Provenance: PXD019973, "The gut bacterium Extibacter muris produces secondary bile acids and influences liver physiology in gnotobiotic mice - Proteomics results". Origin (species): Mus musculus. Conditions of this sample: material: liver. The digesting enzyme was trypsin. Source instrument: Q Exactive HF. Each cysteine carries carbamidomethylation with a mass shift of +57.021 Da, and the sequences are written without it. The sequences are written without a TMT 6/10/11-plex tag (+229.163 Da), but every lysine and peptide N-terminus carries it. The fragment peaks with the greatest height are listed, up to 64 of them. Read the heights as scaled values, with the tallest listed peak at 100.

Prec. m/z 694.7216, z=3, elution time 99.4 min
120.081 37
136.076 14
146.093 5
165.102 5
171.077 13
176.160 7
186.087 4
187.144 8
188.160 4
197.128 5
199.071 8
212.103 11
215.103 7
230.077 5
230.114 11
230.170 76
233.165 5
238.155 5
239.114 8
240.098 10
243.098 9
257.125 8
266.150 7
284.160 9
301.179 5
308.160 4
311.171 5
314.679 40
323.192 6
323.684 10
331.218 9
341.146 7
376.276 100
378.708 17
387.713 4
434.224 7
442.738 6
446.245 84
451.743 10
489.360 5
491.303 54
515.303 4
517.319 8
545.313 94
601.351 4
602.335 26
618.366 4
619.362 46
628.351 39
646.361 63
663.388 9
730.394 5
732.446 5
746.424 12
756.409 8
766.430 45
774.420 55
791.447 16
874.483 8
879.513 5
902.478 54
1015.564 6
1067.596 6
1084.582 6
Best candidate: TDVTQQLSTLFQDK (prob. 0.99)
PTMs: only the fixed ones | Elemental formula: C86[13C]8H154N20[15N]2O30 | Calculated mass: 2081.1410 Da | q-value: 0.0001 | Organism: Mus musculus
Assigned peaks:
| m/z | ion |
|---|---|
| 376.276 | y1+ +K |
| 491.303 | y2+ +D |
| 619.362 | y3+ +Q |
| 766.430 | y4+ +F |
| 879.513 | y5+ +L |
| 1067.596 | y7+ +ST |
| 331.218 | b1+ +T |
| 446.245 | b2+ +D |
| 545.313 | b3+ +V |
| 646.361 | b4+ +T |
| 774.420 | b5+ +Q |
| 902.478 | b6+ +Q |
| 1015.564 | b7+ +L |
| 601.351 | y3-H2O+ |
| 602.335 | y3-NH3+ |
| 301.179 | y3-H2O++ |
| 628.351 | b4-H2O+ |
| 756.409 | b5-H2O+ |
| 1084.582 | b8-H2O+ |
| 517.319 | a3+ |
| 618.366 | a4+ |
| 746.424 | a5+ |
| 874.483 | a6+ |
| 212.103 | internal-TQ-H2O |
| 215.103 | internal-DV |
| 230.114 | internal-TQ |
| 257.125 | internal-QQ |
| 120.081 | Imm-F |
| 230.170 | intact tag |